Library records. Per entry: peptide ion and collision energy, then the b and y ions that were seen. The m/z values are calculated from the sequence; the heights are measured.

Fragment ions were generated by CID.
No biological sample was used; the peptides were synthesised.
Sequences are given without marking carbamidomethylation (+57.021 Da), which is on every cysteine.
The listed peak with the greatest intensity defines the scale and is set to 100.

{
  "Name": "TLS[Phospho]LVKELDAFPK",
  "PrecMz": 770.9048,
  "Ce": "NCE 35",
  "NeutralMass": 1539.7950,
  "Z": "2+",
  "peaks": [[244.166,2,"y2"],[462.271,4,"y4"],[577.298,1,"y5"],[580.340,2,"y10^2+"],[663.839,2,"y11^2+"],[690.382,1,"y6"],[722.385,100,"b6"],[819.425,1,"y7"],[947.520,2,"y8"],[1046.588,2,"y9"],[1079.538,2,"b9"],[1297.644,1,"b11"]]
}

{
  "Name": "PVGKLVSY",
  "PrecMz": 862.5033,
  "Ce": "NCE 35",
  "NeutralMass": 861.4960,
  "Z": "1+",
  "peaks": [[254.150,1,"b3"],[382.245,24,"b4"],[481.266,3,"y4"],[495.329,21,"b5"],[594.397,100,"b6"],[609.361,4,"y5"],[666.382,17,"y6"],[681.429,48,"b7"],[765.451,2,"y7"]]
}

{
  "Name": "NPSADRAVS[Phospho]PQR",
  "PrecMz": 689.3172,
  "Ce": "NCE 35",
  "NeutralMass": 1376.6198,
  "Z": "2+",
  "peaks": [[212.103,1,"b2"],[303.178,1,"y2"],[400.230,56,"y3"],[447.221,3,"y7^2+"],[485.199,9,"b5"],[504.735,1,"y8^2+"],[540.253,4,"y9^2+"],[567.229,12,"y4"],[583.769,60,"y10^2+"],[602.261,3,"b11^2+"],[632.296,100,"y11^2+"],[666.297,9,"y5"],[712.337,4,"b7"],[737.334,3,"y6"],[811.406,22,"b8"],[893.435,10,"y7"],[1008.462,2,"y8"],[1079.499,1,"y9"],[1203.515,5,"b11"]]
}

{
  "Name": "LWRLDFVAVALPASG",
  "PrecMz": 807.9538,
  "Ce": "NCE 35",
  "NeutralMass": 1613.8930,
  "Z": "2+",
  "peaks": [[331.161,45,"y4"],[444.245,16,"y5"],[456.272,2,"b3"],[515.282,11,"y6"],[550.816,3,"b9^2+"],[586.335,13,"b10^2+"],[614.351,6,"y7"],[642.877,8,"b11^2+"],[684.383,3,"b5"],[685.388,10,"y8"],[691.403,4,"b12^2+"],[726.922,5,"b13^2+"],[751.412,1,"y14^2+"],[770.438,10,"b14^2+"],[784.456,4,"y9"],[831.451,3,"b6"],[930.520,11,"b7"],[931.525,6,"y10"],[1001.557,12,"b8"],[1100.625,41,"b9"],[1171.662,29,"b10"],[1284.746,100,"b11"]]
}

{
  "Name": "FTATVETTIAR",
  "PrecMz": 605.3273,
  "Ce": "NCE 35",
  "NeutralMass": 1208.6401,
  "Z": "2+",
  "peaks": [[175.119,1,"y1"],[246.156,6,"y2"],[249.123,12,"b2"],[320.160,1,"b3"],[359.240,8,"y3"],[421.208,9,"b4"],[460.288,13,"y4"],[481.269,7,"y9^2+"],[520.277,16,"b5"],[531.793,3,"y10^2+"],[561.336,25,"y5"],[649.319,5,"b6"],[690.378,100,"y6"],[750.367,3,"b7"],[789.446,40,"y7"],[851.415,2,"b8"],[890.494,31,"y8"],[961.531,51,"y9"],[964.499,2,"b9"],[1035.536,2,"b10"],[1062.579,2,"y10"]]
}

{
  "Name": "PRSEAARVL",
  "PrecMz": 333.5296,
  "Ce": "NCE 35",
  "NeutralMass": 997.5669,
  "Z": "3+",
  "peaks": [[127.584,2,"b2^2+"],[132.102,10,"y1"],[171.100,6,"b3^2+"],[194.139,4,"y3^2+"],[229.658,8,"y4^2+"],[231.170,5,"y2"],[235.622,64,"b4^2+"],[254.161,35,"b2"],[265.176,16,"y5^2+"],[271.140,82,"b5^2+"],[306.659,7,"b6^2+"],[341.193,6,"b3"],[373.214,9,"y7^2+"],[384.709,28,"b7^2+"],[387.271,36,"y3"],[434.243,43,"b8^2+"],[451.264,27,"y8^2+"],[458.309,100,"y4"],[470.236,34,"b4"],[529.346,52,"y5"],[541.273,12,"b5"]]
}

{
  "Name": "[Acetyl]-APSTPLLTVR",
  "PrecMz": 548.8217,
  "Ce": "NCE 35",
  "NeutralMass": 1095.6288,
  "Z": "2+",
  "peaks": [[175.119,2,"y1"],[274.187,1,"y2"],[298.140,3,"b3"],[375.235,3,"y3"],[399.187,4,"b4"],[400.255,2,"y7^2+"],[488.319,2,"y4"],[492.298,100,"y9^2+"],[496.240,2,"b5"],[601.403,1,"y5"],[609.324,1,"b6"],[698.456,23,"y6"],[722.408,3,"b7"],[799.504,2,"y7"],[823.456,2,"b8"],[886.536,1,"y8"],[922.524,1,"b9"]]
}

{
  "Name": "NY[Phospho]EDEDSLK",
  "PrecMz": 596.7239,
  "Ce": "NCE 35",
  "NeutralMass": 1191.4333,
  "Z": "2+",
  "peaks": [[260.197,3,"y2"],[347.229,11,"y3"],[358.080,55,"b2"],[418.188,1,"y7^2+"],[462.256,17,"y4"],[487.122,20,"b3"],[539.702,8,"y8^2+"],[591.298,8,"y5"],[602.149,2,"b4"],[706.325,47,"y6"],[731.192,6,"b5"],[835.368,100,"y7"],[846.219,10,"b6"],[933.251,4,"b7"],[1046.335,9,"b8"],[1078.398,15,"y8"]]
}

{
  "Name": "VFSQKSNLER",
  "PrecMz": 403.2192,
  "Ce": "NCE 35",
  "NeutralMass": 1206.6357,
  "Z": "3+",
  "peaks": [[247.144,18,"b2"],[304.162,1,"y2"],[309.664,2,"y5^2+"],[373.711,1,"y6^2+"],[417.246,1,"y3"],[437.741,2,"y7^2+"],[481.257,100,"y8^2+"],[554.791,23,"y9^2+"],[618.321,1,"y5"]]
}

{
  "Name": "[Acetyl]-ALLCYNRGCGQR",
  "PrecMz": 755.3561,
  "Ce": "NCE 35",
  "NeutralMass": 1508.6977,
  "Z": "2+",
  "peaks": [[227.139,18,"b2"],[303.178,21,"y2"],[340.223,29,"b3"],[360.199,12,"y3"],[367.180,10,"y6^2+"],[424.201,20,"y7^2+"],[467.234,5,"b7^2+"],[495.745,32,"b8^2+"],[500.254,15,"b4"],[505.733,15,"y8^2+"],[520.230,8,"y4"],[575.760,6,"b9^2+"],[577.251,71,"y5"],[585.748,21,"y9^2+"],[604.271,12,"b10^2+"],[642.290,42,"y10^2+"],[663.317,18,"b5"],[668.300,26,"b11^2+"],[698.832,53,"y11^2+"],[733.352,100,"y6"],[847.395,23,"y7"],[933.461,52,"b7"],[990.483,14,"b8"],[1010.458,17,"y8"],[1150.513,19,"b9"],[1170.489,1,"y9"],[1207.535,10,"b10"],[1283.573,2,"y10"],[1335.593,43,"b11"],[1396.657,1,"y11"]]
}

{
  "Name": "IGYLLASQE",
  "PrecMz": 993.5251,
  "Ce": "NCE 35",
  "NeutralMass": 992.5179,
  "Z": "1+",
  "peaks": [[334.176,9,"b3"],[363.151,3,"y3"],[434.188,5,"y4"],[447.260,17,"b4"],[547.272,16,"y5"],[560.344,33,"b5"],[631.381,74,"b6"],[660.356,15,"y6"],[718.413,17,"b7"],[823.420,6,"y7"],[846.472,100,"b8"],[880.441,6,"y8"]]
}

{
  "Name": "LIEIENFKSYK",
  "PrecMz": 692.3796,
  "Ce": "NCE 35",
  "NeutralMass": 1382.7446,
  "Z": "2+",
  "peaks": [[227.175,25,"b2"],[310.176,9,"y2"],[356.218,40,"b3"],[393.711,2,"y6^2+"],[397.208,46,"y3"],[458.232,2,"y7^2+"],[469.302,14,"b4"],[494.279,1,"b8^2+"],[514.774,3,"y8^2+"],[525.303,1,"y4"],[579.295,38,"y9^2+"],[598.345,19,"b5"],[619.327,6,"b10^2+"],[635.838,39,"y10^2+"],[672.372,4,"y5"],[712.388,1,"b6"],[786.414,78,"y6"],[915.457,100,"y7"],[987.551,31,"b8"],[1028.541,68,"y8"],[1074.583,8,"b9"],[1157.584,99,"y9"],[1237.646,12,"b10"],[1270.668,2,"y10"]]
}